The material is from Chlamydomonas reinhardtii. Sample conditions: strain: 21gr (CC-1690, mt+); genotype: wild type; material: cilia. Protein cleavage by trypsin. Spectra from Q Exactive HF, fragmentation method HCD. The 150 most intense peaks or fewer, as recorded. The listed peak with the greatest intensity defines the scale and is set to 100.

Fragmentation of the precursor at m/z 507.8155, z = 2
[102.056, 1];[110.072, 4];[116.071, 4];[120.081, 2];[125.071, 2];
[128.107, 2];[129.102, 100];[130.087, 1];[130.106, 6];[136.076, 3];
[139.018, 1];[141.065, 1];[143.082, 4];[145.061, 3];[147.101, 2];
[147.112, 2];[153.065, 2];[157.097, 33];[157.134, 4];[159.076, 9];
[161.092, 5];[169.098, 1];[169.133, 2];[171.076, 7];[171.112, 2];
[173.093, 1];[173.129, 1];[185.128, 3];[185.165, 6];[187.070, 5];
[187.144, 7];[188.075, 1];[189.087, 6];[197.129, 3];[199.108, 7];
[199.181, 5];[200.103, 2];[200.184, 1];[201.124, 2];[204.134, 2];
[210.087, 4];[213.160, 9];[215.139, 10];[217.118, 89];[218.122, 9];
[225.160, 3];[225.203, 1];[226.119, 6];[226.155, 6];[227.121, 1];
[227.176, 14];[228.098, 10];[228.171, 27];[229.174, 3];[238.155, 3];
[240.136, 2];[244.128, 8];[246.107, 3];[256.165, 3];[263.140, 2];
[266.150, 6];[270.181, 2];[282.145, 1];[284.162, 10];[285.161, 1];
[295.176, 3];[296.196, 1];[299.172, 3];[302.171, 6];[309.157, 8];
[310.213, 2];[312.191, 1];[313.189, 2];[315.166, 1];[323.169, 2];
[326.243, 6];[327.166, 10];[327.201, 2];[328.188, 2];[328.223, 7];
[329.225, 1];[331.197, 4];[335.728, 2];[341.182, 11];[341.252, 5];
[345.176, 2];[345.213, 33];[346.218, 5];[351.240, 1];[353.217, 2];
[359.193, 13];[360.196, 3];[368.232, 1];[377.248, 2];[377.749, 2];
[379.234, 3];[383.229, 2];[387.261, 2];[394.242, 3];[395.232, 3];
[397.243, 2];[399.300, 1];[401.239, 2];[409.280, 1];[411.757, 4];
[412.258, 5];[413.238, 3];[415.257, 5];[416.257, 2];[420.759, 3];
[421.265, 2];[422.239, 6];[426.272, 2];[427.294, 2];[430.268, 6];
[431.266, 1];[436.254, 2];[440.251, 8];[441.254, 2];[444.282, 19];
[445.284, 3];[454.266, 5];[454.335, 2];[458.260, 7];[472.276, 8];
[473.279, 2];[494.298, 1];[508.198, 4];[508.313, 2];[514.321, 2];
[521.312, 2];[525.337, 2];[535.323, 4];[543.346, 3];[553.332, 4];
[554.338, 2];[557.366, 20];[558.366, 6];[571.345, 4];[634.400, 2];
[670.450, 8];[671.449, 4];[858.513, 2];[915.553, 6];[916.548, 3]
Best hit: VGSTLIVKPT [0.99]
Chemical formula: C46H83N11O14
Theoretical neutral mass: 1013.6121 Da
Precursor neutral mass: 1013.616 Da
Stretches of unproven order: P9-T10
Annotation: 102.056 [y1-H2O]; 129.102 [a2]; 130.106 [a2 isotope]; 145.061 [GS internal]; 157.097 [b2]; 161.092 [ST-CO internal]; 171.076 [ST-H2O internal]; 185.165 [IV-CO internal]; 187.144 [TL-CO internal]; 189.087 [ST internal]; 197.129 [TL-H2O internal]; 199.108 [y2-H2O]; 199.181 [LI-CO internal]; 200.184 [LI-CO internal isotope]; 213.160 [IV internal]; 215.139 [TL internal]; 217.118 [y2]; 218.122 [y2 isotope]; 226.119 [b3-H2O]; 226.155 [KP internal]; 227.121 [b3-H2O isotope]; 227.176 [LI internal]; 228.098 [GST-H2O internal]; 228.171 [VK internal]; 229.174 [VK internal isotope]; 244.128 [b3]; 246.107 [GST internal]; 270.181 [y5-H2O++]; 284.162 [STL-H2O internal]; 302.171 [STL internal]; 310.213 [TLI-H2O internal]; 326.243 [LIV internal]; 327.166 [b4-H2O]; 327.201 [y3-H2O]; 328.188 [y3-NH3]; 328.223 [TLI internal]; 329.225 [TLI internal isotope]; 335.728 [y6++]; 341.252 [IVK internal]; 345.176 [b4]; 345.213 [y3]; 346.218 [y3 isotope]; 359.193 [GSTL internal]; 360.196 [GSTL internal isotope]; 377.248 [y7-H2O++]; 377.749 [y7-H2O++ isotope]; 415.257 [STLI internal]; 416.257 [STLI internal isotope]; 420.759 [y8-H2O++]; 426.272 [y4-H2O]; 427.294 [TLIV internal]; 430.268 [a5]; 440.251 [b5-H2O]; 441.254 [b5-H2O isotope]; 444.282 [y4]; 445.284 [y4 isotope]; 454.335 [LIVK internal]; 458.260 [b5]; 543.346 [a6]; 553.332 [b6-H2O]; 554.338 [b6-H2O isotope]; 557.366 [y5]; 558.366 [y5 isotope]; 571.345 [b6]; 670.450 [y6]; 671.449 [y6 isotope]; 915.553 [y9]